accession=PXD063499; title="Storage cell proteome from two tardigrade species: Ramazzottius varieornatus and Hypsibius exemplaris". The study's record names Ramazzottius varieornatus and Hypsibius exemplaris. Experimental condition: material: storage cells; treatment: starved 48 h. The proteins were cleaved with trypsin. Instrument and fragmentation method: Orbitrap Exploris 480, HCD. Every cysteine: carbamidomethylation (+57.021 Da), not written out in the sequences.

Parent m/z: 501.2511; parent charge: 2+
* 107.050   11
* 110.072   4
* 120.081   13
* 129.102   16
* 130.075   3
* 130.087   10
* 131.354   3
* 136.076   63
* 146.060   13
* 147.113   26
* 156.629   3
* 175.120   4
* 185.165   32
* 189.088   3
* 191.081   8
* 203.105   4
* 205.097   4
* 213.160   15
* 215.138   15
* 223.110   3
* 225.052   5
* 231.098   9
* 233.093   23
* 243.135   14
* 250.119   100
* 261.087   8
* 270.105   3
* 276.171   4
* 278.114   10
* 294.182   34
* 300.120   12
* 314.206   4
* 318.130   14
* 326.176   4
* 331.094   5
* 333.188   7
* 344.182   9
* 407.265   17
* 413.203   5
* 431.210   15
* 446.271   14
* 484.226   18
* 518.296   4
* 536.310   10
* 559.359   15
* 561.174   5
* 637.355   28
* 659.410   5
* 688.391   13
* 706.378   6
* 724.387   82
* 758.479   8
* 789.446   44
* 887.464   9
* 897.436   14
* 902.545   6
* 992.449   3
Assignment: NYSTELFK (prob. 99%)
Molecular formula: C46H68N10O15; Share of listed intensity explained: 61%; Measured neutral mass: 1000.488 Da
Peak annotations: [(147.113, "y1"), (294.182, "y2"), (407.265, "y3"), (536.310, "y4"), (637.355, "y5"), (724.387, "y6"), (278.114, "b2"), (129.102, "y1-H2O"), (130.087, "y1-NH3"), (276.171, "y2-H2O"), (518.296, "y4-H2O"), (706.378, "y6-H2O"), (261.087, "b2-NH3"), (250.119, "a2"), (189.088, "ST internal"), (203.105, "TE-CO internal"), (215.138, "EL-CO internal"), (231.098, "TE internal"), (243.135, "EL internal"), (300.120, "STE-H2O internal"), (318.130, "STE internal"), (344.182, "TEL internal"), (120.081, "immonium F"), (136.076, "immonium Y")]